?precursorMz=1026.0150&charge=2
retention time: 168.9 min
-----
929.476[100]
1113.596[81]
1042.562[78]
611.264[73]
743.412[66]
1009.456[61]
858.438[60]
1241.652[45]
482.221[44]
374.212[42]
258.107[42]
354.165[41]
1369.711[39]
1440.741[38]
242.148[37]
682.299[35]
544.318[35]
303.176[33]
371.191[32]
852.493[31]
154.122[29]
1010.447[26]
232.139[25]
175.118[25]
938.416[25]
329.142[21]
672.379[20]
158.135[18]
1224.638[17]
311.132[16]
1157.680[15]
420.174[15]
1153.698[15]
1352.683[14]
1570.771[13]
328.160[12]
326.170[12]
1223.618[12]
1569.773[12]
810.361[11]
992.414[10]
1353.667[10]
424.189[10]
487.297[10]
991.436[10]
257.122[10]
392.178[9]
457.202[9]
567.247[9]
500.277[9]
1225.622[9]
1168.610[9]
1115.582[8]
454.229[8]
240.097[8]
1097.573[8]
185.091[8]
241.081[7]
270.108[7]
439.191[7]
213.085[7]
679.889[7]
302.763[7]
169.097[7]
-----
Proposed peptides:
1. [-17.0265]-QELQEAQQALADAQGLAAGR 99%
Monoisotopic mass: 2050.0079 Da; Precursor mass error: +3.7 ppm; Protein: Kinesin motor domain-containing protein (CHLRE_13g588600v5, A0A2K3D0X3); Species: Chlamydomonas reinhardtii; Residues the ladder does not order: Q1-E2
Fragment matches: 929.476 y10 | 1113.596 y12 | 1042.562 y11 | 611.264 b5 | 743.412 y8 | 1009.456 b9 | 858.438 y9 | 1241.652 y13 | 482.221 b4 | 374.212 y4 | 258.107 internal QE | 354.165 b3 | 1369.711 y14 | 1440.741 y15 | 242.148 internal LQ | 682.299 b6 | 544.318 y6 | 303.176 y3 | 371.191 internal ELQ | 232.139 y2 | 175.118 y1 | 938.416 b8 | 329.142 internal QEA | 672.379 y7 | 311.132 internal QEA-18 | 1352.683 y14-17 | 328.160 internal AQQ | 326.170 a3 | 810.361 b7 | 487.297 y5 | 991.436 b9-18 | 257.122 internal QQ | 457.202 internal QEAQ | 454.229 a4 | 240.097 internal QE-18 | 241.081 b2 | 213.085 a2

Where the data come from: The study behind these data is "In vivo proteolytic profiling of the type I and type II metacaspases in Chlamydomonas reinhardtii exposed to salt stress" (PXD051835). The sample derives from Chlamydomonas reinhardtii. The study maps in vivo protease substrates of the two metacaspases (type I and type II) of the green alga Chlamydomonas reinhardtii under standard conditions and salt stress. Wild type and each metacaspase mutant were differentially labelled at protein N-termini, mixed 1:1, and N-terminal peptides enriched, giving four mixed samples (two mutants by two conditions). Experimental condition: material: cells; extract: N-terminal peptides enriched by strong cation exchange; mix: wild type (light label) and metacaspase mutant (heavy label). Digestion: trypsin. MS/MS on Q Exactive HF, fragmentation by HCD.